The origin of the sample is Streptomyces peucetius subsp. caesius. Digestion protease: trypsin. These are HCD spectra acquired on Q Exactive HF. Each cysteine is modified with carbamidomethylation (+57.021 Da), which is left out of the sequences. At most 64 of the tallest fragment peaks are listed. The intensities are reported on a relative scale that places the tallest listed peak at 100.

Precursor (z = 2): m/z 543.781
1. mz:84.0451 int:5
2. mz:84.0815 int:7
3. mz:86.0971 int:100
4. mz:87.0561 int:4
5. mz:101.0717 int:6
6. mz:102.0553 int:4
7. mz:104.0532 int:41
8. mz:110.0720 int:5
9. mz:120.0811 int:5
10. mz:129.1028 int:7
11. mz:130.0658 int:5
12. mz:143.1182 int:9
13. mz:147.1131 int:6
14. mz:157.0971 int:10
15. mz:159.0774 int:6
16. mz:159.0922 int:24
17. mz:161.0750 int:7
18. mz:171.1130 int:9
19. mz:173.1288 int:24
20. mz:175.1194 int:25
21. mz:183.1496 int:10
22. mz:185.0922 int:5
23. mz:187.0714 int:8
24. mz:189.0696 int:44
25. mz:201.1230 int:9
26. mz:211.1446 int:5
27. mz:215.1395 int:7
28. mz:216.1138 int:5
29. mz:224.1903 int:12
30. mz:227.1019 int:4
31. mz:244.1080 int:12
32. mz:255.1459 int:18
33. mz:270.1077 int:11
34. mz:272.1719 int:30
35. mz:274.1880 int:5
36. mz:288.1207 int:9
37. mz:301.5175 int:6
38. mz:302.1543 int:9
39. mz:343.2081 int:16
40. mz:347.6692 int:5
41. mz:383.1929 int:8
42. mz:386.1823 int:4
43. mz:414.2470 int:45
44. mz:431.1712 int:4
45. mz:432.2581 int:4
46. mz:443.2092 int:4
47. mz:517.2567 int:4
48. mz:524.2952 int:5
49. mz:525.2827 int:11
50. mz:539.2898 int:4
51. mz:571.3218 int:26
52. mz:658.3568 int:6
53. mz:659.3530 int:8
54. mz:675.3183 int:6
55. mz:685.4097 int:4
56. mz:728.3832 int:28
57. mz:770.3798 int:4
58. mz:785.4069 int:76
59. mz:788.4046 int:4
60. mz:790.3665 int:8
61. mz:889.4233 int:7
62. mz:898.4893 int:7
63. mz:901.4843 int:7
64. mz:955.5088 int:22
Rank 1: MGLGWQAAPR - almost certain
Modifications: none
Chemical formula: C48H75N15O12S
Monoisotopic mass: 1085.5440 Da
Intensity explained: 65%
Cleavages seen: 8 of 9
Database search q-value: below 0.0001
Source protein: TerD family protein (OGH68_08500, A0ABY6I3G1)
Residues whose order the peaks leave open: W5-Q6
Peaks accounted for: 175.12 -> y1 | 272.17 -> y2 | 343.21 -> y3 | 414.25 -> y4 | 728.38 -> y6 | 785.41 -> y7 | 898.49 -> y8 | 955.51 -> y9 | 189.07 -> b2 | 302.15 -> b3 | 255.15 -> y2-NH3 | 525.28 -> y5-NH3 | 161.08 -> a2 | 143.12 -> int GL-CO | 171.11 -> int GL | 216.11 -> int GW-CO | 244.11 -> int GW | 386.18 -> int WQA | 84.05 -> Q-NH3 immonium | 86.10 -> L/I immonium | 101.07 -> Q immonium | 104.05 -> M immonium | 159.09 -> W immonium